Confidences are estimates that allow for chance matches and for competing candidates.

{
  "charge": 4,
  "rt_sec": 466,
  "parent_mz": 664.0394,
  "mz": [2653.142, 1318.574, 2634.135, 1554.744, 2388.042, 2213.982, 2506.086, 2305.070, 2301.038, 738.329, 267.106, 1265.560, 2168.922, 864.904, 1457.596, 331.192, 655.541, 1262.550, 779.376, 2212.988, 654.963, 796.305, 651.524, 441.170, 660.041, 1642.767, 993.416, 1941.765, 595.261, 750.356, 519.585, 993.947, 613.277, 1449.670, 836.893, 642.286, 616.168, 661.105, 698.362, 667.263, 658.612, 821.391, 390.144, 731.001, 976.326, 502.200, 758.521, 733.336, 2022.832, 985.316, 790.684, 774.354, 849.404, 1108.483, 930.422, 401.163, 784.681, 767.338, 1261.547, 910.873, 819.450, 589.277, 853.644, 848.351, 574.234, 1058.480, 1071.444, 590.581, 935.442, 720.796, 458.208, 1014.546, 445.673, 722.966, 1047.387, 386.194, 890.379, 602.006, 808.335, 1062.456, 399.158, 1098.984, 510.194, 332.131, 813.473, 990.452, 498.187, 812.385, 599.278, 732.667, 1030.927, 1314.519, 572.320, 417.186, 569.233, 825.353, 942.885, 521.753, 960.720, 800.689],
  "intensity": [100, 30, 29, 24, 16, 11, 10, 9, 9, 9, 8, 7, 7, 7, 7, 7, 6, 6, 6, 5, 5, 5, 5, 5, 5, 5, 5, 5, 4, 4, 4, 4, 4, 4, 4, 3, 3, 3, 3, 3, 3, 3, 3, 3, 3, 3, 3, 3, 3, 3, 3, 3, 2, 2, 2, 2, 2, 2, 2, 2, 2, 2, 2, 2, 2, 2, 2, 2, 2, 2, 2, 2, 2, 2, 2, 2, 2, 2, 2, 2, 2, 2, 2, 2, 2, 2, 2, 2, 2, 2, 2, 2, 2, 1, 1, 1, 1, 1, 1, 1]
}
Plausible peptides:
1) EHSSPEEESSPHQRTSGEGHHPKS [confident]
Modified residues: none
Elemental formula: C107H161N37O43
Monoisotopic mass: 2652.1549 Da
Backbone bonds with an ion: 12 of 23
From protein: Protein phosphatase 1 regulatory subunit 1B (Ppp1r1b, Q6J4I0)
Order taken from the database: P11-T15, S16-H21, P22-S24
What each peak is: 267.106 = b2, 331.192 = y3, 401.163 = int(SSPE), 441.170 = b4, 667.263 = b6, 738.329 = y20+++, 767.338 = y21+++, 774.354 = y7-NH3, 796.305 = b7, 812.385 = y15-H2O++, 821.391 = y15++, 864.904 = y16++, 935.442 = y9, 993.947 = y18++, 1058.480 = y19++, 1262.550 = y23++, 1265.560 = b23-H2O++, 1554.744 = y14, 2212.988 = y20, 2213.982 = y20 M+1, 2506.086 = y23-H2O, 2653.142 = parent

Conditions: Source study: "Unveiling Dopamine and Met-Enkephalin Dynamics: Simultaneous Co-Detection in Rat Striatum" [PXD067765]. Species sampled: Rattus norvegicus. Sample conditions: material: striatal slice releasate; extract: C18 microbead capture. Protease digestion: not performed. Acquisition instrument: timsTOF Pro 2.